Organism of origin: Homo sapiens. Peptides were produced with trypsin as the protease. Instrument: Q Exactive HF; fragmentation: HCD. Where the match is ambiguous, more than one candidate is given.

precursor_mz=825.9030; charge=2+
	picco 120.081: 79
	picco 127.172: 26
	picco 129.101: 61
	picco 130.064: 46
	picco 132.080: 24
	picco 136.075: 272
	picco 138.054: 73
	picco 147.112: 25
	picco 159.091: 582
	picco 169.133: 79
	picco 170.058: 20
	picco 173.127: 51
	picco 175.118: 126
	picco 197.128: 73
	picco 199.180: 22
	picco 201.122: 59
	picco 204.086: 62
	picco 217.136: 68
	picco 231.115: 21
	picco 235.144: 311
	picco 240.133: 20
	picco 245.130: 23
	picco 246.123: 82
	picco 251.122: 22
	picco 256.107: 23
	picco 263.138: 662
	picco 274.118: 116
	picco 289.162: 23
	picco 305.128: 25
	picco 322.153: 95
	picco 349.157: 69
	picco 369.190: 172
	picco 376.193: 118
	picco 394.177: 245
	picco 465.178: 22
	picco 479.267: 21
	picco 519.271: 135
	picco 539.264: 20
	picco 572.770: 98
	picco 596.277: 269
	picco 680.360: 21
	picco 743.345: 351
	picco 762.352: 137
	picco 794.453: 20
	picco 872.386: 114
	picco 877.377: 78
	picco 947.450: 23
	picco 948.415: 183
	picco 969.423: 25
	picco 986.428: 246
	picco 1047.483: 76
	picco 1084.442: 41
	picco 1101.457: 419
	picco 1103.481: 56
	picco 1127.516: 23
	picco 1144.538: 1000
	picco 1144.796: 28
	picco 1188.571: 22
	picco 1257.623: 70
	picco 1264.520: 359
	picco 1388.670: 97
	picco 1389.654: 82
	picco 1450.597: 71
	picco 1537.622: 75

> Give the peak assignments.
y1 (175.12); y4 (519.27); y6 (762.35); y7 (877.38); y8 (948.42); y9 (1047.48); y10 (1144.54); y10++ (572.77); y11 (1257.62); y12 (1388.67); b2 (263.14); b3 (394.18); y10-NH3 (1127.52); b2-H2O (245.13); a2 (235.14); internal PV-CO (169.13); internal PV (197.13); internal VM (231.12); Imm-Y (136.08)

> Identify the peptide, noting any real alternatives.
YVMLPVADQDQCIR, probability 0.99

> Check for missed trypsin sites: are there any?
It has none.

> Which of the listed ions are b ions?
b2 and b3.

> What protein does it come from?
Haptoglobin (HP, P00738), residues 298 to 311.

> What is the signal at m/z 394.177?
The peak at m/z 394.177 is b3: the first 3 residues (YVM), charge 1+.